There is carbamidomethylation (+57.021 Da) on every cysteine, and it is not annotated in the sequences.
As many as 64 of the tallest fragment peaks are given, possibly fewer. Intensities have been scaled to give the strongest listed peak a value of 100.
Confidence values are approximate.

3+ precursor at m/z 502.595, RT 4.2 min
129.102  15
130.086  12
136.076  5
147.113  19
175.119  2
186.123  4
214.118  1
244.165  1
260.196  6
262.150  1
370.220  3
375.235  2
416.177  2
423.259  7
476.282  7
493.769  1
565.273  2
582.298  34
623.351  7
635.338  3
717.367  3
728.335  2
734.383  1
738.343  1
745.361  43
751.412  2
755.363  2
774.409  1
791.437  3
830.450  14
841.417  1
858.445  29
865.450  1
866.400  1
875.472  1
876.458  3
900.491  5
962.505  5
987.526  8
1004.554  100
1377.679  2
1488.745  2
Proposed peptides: {"KDGKDPNQFTISR": "90%"}
Modifications: none
Monoisotopic mass: 1504.7634 Da
Explained intensity: 9%
Backbone bonds with an ion: 9 of 12
Precursor neutral mass: 1504.763 Da
Order not shown by the fragments: D2-D5
Ion assignments: 175.119 y1, 262.150 y2, 375.235 y3, 476.282 y4, 623.351 y5, 734.383 y6-17, 738.343 b7-17, 751.412 y6, 755.363 b7, 865.450 y7, 866.400 b8-17, 962.505 y8, 1377.679 y12

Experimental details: Conditions of this sample: material: cells. Enzyme used for proteolysis: trypsin. The measurements were made on Orbitrap Fusion Lumos.